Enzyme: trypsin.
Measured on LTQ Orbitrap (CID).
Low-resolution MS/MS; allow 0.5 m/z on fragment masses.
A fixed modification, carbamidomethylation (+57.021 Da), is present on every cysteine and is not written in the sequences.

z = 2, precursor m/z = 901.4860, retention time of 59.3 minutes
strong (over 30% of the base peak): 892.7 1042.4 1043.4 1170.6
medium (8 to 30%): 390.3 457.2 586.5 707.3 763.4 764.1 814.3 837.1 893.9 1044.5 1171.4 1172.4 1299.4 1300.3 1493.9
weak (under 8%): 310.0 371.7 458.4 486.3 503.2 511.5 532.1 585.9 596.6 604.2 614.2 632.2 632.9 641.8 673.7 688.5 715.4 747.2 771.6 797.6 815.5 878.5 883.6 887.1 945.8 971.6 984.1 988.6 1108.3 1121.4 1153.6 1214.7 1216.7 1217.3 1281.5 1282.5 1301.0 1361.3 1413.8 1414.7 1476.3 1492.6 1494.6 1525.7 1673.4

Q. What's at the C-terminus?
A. K = lysine.

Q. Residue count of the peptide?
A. Length: 14 residues.

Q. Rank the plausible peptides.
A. EFLIEKPMPFLFYK (confidence 99%)

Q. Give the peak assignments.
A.
- y2, 310.0
- y3, 457.2
- b4, 503.2
- y9++, 585.9
- a5, 604.2
- b5-H2O, 614.2
- b5, 632.2
- y11++, 707.3
- y12++, 763.4
- y6, 814.3
- y13++, 837.1
- precursor-H2O++, 892.7
- y8, 1042.4
- y8 13C, 1043.4
- y9-NH3, 1153.6
- y9, 1170.6
- y9 13C, 1171.4
- y10-H2O, 1281.5
- y10-NH3, 1282.5
- y10, 1299.4
- b12, 1492.6
- y12, 1525.7